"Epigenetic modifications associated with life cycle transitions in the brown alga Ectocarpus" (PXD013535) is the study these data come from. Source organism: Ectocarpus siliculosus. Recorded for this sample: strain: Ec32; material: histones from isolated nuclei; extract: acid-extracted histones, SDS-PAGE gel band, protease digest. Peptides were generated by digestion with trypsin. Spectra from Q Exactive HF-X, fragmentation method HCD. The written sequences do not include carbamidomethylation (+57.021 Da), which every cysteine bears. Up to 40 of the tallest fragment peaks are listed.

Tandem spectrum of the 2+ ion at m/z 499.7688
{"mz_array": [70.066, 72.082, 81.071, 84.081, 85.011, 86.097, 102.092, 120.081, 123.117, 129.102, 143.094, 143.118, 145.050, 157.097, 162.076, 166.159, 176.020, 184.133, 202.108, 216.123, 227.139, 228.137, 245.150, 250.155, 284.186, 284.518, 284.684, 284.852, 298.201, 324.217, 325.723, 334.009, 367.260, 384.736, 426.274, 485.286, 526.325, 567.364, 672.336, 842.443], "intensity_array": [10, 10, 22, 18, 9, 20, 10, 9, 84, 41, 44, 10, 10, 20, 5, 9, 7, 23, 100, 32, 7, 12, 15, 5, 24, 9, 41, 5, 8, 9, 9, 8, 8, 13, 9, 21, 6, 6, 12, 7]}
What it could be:
1. GVAVSFFGSK (prob. 0.90)
Mass error: -0.2 ppm
Species: Ectocarpus siliculosus
Observed mass: 997.523 Da
Order not fixed by the main ion series: G1-V2, S5-K10
Peak labels: 72.082 is immonium V | 84.081 is immonium K-NH3 | 120.081 is immonium F | 129.102 is a2 | 157.097 is b2 | 228.137 is b3 | 672.336 is y6 | 842.443 is y8